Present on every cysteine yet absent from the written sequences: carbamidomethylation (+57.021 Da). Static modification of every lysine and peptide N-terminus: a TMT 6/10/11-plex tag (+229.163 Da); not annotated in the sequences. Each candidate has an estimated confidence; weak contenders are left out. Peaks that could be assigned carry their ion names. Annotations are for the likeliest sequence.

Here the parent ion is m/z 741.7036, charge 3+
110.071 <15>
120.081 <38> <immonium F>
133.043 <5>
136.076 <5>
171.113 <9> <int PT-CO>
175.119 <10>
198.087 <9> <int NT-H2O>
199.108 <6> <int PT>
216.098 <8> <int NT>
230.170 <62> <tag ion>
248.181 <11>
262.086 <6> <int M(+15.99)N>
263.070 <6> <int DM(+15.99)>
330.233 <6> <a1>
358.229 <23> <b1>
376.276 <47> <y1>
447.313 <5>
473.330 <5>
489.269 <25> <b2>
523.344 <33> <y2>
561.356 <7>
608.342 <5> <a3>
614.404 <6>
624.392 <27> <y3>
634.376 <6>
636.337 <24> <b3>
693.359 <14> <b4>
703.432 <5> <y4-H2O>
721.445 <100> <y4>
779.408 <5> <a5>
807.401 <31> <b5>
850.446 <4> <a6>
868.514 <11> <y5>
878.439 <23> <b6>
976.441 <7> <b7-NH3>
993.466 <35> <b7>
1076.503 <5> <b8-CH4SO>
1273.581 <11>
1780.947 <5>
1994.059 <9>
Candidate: QMFGNADM(+15.99)NTFPTFK 0.99
Chemical formula: C94[13C]8H153N21[15N]2O28S2
Monoisotopic mass: 2222.0906 Da
Mass error: -0.7 ppm
Matched intensity: 85%
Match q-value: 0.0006
Species: Homo sapiens
Stretches of unproven order: M8-T10

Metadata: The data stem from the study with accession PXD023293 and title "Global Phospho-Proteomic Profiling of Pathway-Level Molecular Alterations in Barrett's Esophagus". Sample from Homo sapiens. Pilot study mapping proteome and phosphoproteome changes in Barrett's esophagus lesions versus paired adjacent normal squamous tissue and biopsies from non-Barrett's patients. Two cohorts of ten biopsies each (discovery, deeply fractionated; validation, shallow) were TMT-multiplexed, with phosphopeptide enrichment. Conditions of this sample: material: esophageal biopsy; multiplexed: Barrett's esophagus, paired adjacent normal and non-Barrett's control biopsies. Digestion of the proteins employed trypsin. The mass spectrometer used for acquisition was Q Exactive HF-X. Processing: isotope clusters collapsed and converted to charge 1; other peaks left as measured.